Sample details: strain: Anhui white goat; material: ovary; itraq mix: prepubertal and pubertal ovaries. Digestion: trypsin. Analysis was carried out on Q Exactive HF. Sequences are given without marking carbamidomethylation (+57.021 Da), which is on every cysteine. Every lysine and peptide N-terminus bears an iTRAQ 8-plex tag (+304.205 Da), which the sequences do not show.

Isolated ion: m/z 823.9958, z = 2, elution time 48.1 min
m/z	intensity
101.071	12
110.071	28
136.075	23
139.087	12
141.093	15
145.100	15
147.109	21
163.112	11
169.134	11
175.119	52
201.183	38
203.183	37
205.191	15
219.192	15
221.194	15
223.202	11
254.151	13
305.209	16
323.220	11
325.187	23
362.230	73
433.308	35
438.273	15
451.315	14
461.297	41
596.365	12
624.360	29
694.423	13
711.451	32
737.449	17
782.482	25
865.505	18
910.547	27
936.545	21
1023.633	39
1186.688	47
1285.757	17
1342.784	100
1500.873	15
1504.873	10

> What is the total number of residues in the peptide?
A total of 13 residues.

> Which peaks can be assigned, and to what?
| m/z | ion |
|---|---|
| 175.119 | y1 +R |
| 711.451 | y7 |
| 782.482 | y8 +A |
| 910.547 | y9 +Q |
| 1023.633 | y10 +L |
| 1186.688 | y11 +Y |
| 1285.757 | y12 +V |
| 362.230 | b1 +G |
| 461.297 | b2 +V |
| 624.360 | b3 +Y |
| 737.449 | b4 +L |
| 865.505 | b5 +Q |
| 936.545 | b6 +A |
| 694.423 | y7-NH3 |
| 433.308 | a2 |
| 596.365 | a3 |
| 254.151 | PVG internal |
| 325.187 | APVG internal |
| 101.071 | Q immonium |
| 136.075 | Y immonium |
| 305.209 | intact tag |

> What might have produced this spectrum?
1. GVYLQAPVGAIVR (confidence 99%)

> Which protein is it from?
NAD(P)(+)--arginine ADP-ribosyltransferase (SMCO3, A0A8C2N937), residues 200 to 212; the same sequence is also encoded elsewhere (other genes: 1).

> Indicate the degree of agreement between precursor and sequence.
By calculation the m/z is 823.9984, which means an error of -3.1 ppm.

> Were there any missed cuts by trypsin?
Missed sites: 0.

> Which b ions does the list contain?
b1, b2, b3, b4, b5 and b6.